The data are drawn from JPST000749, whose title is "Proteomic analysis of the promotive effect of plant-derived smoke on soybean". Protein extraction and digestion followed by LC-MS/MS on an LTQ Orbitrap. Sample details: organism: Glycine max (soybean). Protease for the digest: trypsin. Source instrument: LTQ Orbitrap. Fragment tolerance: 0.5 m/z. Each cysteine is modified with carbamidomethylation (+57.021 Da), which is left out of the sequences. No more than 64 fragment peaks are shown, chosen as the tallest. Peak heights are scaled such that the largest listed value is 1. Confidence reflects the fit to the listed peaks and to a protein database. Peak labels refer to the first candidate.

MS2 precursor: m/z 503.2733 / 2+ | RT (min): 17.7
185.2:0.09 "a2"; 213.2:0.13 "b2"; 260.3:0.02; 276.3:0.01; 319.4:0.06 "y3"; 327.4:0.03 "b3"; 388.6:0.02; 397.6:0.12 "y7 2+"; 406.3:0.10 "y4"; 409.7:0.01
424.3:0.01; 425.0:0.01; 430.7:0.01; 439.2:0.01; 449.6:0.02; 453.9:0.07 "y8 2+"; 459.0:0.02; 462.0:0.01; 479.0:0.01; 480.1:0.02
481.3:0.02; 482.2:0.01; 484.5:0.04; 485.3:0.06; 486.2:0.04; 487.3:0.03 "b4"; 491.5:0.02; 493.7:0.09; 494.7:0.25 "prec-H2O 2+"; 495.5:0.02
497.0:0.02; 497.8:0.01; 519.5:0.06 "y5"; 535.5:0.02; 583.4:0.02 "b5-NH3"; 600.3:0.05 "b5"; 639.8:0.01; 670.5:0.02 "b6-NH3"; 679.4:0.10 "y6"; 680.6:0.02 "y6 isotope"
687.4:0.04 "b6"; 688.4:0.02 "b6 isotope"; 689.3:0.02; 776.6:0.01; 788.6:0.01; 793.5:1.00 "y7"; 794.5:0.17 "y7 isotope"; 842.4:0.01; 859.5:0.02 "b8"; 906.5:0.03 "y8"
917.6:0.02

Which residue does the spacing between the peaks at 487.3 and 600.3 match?
The residue mass of leucine or isoleucine (L/I) is 113.1, which matches the gap of 113.0.

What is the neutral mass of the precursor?
1004.532 Da, calculated as (m/z − 1.00728) × 2.

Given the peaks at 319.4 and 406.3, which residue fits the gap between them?
The distance between the peaks is 86.9, which fits the residue mass of serine (S), 87.0.

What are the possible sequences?
1) VLNCISTAK, 99%

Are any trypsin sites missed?
No.